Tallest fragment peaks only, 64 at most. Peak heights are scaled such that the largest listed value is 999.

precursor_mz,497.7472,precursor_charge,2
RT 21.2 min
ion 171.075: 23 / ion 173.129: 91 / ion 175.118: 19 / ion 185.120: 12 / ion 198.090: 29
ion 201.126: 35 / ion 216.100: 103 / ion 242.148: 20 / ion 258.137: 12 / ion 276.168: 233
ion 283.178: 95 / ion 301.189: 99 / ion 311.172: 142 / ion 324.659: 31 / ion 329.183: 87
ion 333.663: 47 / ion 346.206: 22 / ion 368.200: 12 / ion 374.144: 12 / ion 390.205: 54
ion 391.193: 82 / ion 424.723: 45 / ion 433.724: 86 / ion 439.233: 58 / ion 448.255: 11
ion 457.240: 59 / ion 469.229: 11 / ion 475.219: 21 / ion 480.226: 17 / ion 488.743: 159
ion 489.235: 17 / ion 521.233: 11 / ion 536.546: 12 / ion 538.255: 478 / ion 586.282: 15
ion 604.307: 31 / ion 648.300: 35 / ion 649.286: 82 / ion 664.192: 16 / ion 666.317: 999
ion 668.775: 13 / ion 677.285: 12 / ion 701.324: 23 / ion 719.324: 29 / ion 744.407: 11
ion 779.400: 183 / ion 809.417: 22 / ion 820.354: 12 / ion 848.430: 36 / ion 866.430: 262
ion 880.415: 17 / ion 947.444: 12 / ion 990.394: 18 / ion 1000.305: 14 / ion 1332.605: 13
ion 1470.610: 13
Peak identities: {"173.129": "internal SI-28", "175.118": "y1", "198.090": "b3-18", "201.126": "internal SI", "216.100": "b3", "242.148": "internal IQ", "276.168": "y2", "301.189": "a4", "311.172": "b4-18", "324.659": "y5-18^2+", "329.183": "b4", "333.663": "y5^2+", "390.205": "y6^2+", "391.193": "y3", "424.723": "y7-18^2+", "433.724": "y7^2+", "439.233": "b5-18", "457.240": "b5", "469.229": "y8^2+", "488.743": "p-18^2+", "489.235": "p-17^2+", "521.233": "y4-17", "538.255": "y4", "586.282": "b6-18", "604.307": "b6", "648.300": "y5-18", "649.286": "y5-17", "666.317": "y5", "701.324": "b7-18", "719.324": "b7", "779.400": "y6", "820.354": "b8", "848.430": "y7-18", "866.430": "y7"}
Rank 1: GASIQFDTR [secure]
Mods: none; Calculated monoisotopic mass: 993.4880 Da; Intensity explained: 90%; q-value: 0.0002; Neutral mass: 993.480 Da; Stretches of unproven order: none

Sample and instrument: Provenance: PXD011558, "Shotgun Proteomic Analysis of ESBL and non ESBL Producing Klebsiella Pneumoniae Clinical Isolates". Organism of origin: Klebsiella pneumoniae subsp. pneumoniae KP5-1. Proteins were digested with trypsin. Instrument: TripleTOF 5600.